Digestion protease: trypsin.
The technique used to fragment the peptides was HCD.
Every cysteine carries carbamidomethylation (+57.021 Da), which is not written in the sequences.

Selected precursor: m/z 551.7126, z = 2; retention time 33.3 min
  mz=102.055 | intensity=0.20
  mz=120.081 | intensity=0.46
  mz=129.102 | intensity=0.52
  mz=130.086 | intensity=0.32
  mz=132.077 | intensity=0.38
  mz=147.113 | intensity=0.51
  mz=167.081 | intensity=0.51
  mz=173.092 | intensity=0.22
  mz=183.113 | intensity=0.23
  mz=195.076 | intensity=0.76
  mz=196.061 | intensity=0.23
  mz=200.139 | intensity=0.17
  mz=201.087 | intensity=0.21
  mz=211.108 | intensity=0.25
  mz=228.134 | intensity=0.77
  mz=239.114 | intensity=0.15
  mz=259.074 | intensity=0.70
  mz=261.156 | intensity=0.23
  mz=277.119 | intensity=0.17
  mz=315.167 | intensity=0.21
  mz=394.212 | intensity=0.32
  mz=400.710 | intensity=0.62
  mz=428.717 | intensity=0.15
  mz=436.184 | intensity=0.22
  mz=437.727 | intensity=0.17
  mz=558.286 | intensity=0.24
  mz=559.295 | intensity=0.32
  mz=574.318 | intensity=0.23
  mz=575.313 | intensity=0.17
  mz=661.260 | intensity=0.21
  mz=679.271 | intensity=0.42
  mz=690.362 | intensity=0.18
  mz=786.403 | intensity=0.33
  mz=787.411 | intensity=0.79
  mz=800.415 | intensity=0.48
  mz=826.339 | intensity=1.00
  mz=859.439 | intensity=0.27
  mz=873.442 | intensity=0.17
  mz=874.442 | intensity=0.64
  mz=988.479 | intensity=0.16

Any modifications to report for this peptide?
Yes. Modification entry: oxidation on M2.

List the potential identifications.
{"EM[+15.9949]FENCEK": "high"}

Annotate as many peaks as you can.
147.113,y1 +K
436.184,y3 +CE
679.271,y5 +EN
826.339,y6 +F
129.102,y1-H2O
130.086,y1-NH3
661.260,y5-H2O
259.074,b2-H2O
102.055,a1
120.081,immonium F

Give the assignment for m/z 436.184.
Ion: y3. m/z: 436.184. Corresponds to the last 3 residues (CEK), charge 1+.

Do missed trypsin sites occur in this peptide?
The peptide contains none.

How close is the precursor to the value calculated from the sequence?
Against the calculated m/z of 551.7126, the error is 0.0 ppm.

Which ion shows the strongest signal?
The signal at m/z 826.339 corresponds to y6, namely the last 6 residues (FENCEK), charge 1+.